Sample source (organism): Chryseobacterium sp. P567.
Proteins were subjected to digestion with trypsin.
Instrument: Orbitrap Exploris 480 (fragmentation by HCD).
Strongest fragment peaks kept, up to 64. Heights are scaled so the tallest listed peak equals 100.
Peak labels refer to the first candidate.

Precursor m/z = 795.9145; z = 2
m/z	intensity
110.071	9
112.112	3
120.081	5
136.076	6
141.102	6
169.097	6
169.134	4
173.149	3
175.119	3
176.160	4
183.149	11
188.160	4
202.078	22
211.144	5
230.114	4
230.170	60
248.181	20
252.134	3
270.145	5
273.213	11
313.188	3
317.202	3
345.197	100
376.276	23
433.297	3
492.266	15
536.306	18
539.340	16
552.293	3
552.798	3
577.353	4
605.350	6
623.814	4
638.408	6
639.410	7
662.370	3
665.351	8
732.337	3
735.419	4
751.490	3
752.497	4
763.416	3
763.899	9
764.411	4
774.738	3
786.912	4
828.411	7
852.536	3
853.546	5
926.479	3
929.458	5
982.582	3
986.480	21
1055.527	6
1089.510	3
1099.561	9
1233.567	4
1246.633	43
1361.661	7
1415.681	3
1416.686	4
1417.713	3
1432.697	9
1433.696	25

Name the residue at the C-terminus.
K = lysine.

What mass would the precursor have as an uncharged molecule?
(m/z − 1.00728) × 2 = 1589.814 Da.

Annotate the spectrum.
120.081 is F immonium; 136.076 is Y immonium; 230.170 is intact tag; 317.202 is a1; 345.197 is b1; 376.276 is y1; 492.266 is b2; 536.306 is y2; 577.353 is a3; 605.350 is b3; 623.814 is y8²⁺; 662.370 is b4; 665.351 is y3; 735.419 is a5; 763.416 is b5; 786.912 is precursor-H2O²⁺; 828.411 is y4; 926.479 is b6; 929.458 is y5; 986.480 is y6; 1055.527 is b7; 1099.561 is y7; 1246.633 is y8

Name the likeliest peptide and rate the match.
(+229.16)-N(+0.98)FIGTYEC(+57.02)K(+229.16) (99%)

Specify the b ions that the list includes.
b1, b2, b3, b4, b5, b6 and b7.

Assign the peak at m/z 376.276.
m/z 376.276 represents y1, namely the last residue (K), charge 1+.

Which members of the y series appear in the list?
y1, y2, y3, y4, y5, y6, y7 and y8.

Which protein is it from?
Transcriptional regulator MraZ (mraZ, A0A1Z3W602, Chryseobacterium indologenes), residues 3 to 11.